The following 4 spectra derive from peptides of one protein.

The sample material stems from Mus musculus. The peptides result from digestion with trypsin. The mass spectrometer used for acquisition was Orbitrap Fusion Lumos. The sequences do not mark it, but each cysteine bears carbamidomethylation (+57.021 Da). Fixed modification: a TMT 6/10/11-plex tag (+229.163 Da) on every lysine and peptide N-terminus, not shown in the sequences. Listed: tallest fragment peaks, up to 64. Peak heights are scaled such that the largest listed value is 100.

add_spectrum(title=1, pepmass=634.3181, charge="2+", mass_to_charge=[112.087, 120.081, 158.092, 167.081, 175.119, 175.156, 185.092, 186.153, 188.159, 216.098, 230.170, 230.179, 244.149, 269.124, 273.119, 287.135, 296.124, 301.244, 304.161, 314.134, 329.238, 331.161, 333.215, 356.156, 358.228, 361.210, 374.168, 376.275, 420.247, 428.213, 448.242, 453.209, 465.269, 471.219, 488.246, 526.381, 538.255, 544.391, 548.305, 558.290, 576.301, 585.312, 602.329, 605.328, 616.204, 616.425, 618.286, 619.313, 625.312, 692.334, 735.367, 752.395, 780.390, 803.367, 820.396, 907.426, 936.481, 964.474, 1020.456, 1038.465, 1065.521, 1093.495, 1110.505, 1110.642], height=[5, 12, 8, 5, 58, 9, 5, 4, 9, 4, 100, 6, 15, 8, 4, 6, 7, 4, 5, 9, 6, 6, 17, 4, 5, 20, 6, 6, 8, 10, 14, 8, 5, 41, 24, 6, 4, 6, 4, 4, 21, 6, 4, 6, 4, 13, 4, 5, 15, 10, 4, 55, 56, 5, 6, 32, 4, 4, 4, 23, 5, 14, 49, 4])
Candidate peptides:
- MSQGFPSER (0.99)
Fragment matches:
imm(R-NH3) 112.087
imm(F) 120.081
y1-NH3 158.092
int. PS-H2O 167.081
y1 175.119
int. PS 185.092
int. SQ 216.098
whole tag 230.170
int. SQG 273.119
y2-NH3 287.135
int. PSE-H2O 296.124
y2 304.161
int. PSE 314.134
a1 333.215
b1 361.210
y3-NH3 374.168
a2 420.247
b2 448.242
y4-NH3 471.219
y4 488.246
a3 548.305
b3-H2O 558.290
b3 576.301
y5-NH3 618.286
parent-H2O(2+) 625.312
y6 692.334
a5 752.395
b5 780.390
y7-NH3 803.367
y7 820.396
y8 907.426
a7 936.481
b7 964.474

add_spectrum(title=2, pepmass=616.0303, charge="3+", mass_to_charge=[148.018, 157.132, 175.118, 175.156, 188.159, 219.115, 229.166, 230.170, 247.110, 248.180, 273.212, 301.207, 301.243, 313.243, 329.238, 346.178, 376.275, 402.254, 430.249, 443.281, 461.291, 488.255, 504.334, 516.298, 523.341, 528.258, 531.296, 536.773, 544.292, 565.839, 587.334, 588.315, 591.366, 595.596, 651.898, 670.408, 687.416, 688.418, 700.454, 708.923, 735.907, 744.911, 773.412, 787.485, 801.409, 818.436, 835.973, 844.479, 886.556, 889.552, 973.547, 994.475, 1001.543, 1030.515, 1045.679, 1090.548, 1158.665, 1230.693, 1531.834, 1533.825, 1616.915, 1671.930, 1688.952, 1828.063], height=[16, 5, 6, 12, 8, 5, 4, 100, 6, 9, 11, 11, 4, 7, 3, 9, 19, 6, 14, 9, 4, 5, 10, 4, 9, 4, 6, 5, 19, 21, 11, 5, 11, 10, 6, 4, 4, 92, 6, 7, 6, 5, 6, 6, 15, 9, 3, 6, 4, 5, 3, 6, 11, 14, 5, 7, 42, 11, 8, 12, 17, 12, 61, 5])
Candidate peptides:
- AENAWKPSQK (0.99)
Fragment matches:
whole tag 230.170
a1 273.212
b1 301.207
y1 376.275
a2 402.254
b2 430.249
y2 504.334
a3 516.298
y5(2+) 523.341
b3 544.292
y3 591.366
y7(2+) 651.898
y4-H2O 670.408
y4 688.418
y8(2+) 708.923
b9(2+) 735.907
a5 773.412
b5 801.409
y5 1045.679
b6 1158.665

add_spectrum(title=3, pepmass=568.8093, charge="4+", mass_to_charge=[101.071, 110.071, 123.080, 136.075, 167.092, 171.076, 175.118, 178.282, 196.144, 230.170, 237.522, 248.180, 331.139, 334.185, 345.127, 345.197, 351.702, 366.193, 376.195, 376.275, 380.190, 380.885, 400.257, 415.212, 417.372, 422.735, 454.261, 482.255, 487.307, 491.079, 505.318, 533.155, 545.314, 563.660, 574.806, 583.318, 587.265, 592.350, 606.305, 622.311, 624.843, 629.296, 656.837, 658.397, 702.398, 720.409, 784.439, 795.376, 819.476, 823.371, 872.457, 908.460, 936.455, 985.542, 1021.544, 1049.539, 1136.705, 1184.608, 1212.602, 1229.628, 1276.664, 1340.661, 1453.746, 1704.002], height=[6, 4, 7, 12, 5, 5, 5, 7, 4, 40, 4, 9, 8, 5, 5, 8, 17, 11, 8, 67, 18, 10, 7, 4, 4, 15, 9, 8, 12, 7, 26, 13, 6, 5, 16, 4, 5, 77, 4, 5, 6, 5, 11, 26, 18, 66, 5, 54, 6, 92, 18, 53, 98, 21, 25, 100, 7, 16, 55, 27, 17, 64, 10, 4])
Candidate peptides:
- DHM(ox)GHLLYQLVQSEK (0.99)
Fragment matches:
imm(Q) 101.071
imm(H) 110.071
imm(Y) 136.075
whole tag 230.170
b1 345.197
y4-H2O(2+) 351.702
y1 376.275
a2 454.261
b2 482.255
y2-H2O 487.307
y2 505.318
y3 592.350
b4-CH4SO 622.311
b3 629.296
y4-H2O 702.398
y4 720.409
a5 795.376
y5 819.476
b5 823.371
b6-CH4SO 872.457
a6 908.460
b6 936.455
b7-CH4SO 985.542
a7 1021.544
b7 1049.539
a8 1184.608
b8 1212.602
b9-CH4SO 1276.664
b9 1340.661
b10 1453.746

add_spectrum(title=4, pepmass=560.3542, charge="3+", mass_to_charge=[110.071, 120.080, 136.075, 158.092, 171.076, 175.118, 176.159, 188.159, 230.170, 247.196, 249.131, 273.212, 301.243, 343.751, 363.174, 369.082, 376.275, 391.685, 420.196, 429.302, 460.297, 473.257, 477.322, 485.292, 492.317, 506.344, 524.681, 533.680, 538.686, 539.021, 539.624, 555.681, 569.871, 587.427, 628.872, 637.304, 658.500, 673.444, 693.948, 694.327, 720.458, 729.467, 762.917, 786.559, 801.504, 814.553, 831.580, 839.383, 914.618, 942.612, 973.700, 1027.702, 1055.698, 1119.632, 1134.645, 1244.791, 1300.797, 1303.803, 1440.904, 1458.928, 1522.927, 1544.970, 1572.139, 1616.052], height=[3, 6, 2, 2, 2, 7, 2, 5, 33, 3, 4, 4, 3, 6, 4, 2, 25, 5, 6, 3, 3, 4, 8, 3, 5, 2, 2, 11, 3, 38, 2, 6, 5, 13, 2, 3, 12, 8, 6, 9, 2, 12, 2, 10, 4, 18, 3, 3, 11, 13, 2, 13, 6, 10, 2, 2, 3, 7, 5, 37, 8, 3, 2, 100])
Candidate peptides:
- KVQQLM(ox)TK (0.99)
Fragment matches:
whole tag 230.170
b2(2+) 343.751
y1 376.275
y2-NH3 460.297
y2 477.322
parent-CH4SO(3+) 539.021
b1 587.427
a2 658.500
y4-CH4SO 673.444
a3 786.559
y5-CH4SO 801.504
b3 814.553
a4 914.618
b4 942.612
a5 1027.702
b5 1055.698

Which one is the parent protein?
Eukaryotic translation initiation factor 4 gamma 3 (Eif4g3, Q80XI3).